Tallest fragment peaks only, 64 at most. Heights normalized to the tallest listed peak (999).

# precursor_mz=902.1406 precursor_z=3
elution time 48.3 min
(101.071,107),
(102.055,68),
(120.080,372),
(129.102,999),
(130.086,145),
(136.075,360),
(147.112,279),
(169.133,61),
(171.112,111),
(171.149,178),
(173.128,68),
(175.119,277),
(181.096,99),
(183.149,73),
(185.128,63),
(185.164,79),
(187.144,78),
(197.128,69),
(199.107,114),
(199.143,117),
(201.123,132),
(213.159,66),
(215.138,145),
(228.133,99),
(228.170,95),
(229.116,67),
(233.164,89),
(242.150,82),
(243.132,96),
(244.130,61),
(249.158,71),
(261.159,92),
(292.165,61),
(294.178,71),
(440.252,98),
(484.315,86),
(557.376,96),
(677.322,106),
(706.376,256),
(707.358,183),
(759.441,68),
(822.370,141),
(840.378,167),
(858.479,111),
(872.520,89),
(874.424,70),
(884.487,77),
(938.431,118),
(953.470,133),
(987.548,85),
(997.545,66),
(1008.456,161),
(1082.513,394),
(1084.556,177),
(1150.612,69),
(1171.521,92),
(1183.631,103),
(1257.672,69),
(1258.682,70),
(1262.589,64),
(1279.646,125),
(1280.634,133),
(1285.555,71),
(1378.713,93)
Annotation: 147.112: y1, 197.128: y3^2, 706.376: y6, 997.545: y8, 1084.556: y9, 1183.631: y10, 677.322: b5, 840.378: b6, 953.470: b7, 1082.513: b8, 1279.646: b21^2, 129.102: y1-H2O, 130.086: y1-NH3, 228.170: y2-H2O, 822.370: b6-H2O, 1262.589: b10-H2O, 440.252: int PTLQ, 101.071: Q immonium, 102.055: E immonium, 120.080: F immonium, 136.075: Y immonium
Proposed peptide: RDYELYLEPTLQVSYKPTDFVK [0.99]
Mods: none | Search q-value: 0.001 | Observed mass: 2703.400 Da

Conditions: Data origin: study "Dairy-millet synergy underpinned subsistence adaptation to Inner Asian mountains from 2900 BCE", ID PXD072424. Sample conditions: organism: Homo sapiens; material: dental calculus; extract: EDTA demineralization, FASP tryptic digest. Proteins were proteolysed with trypsin. Measurements were performed with Q Exactive HF as the instrument.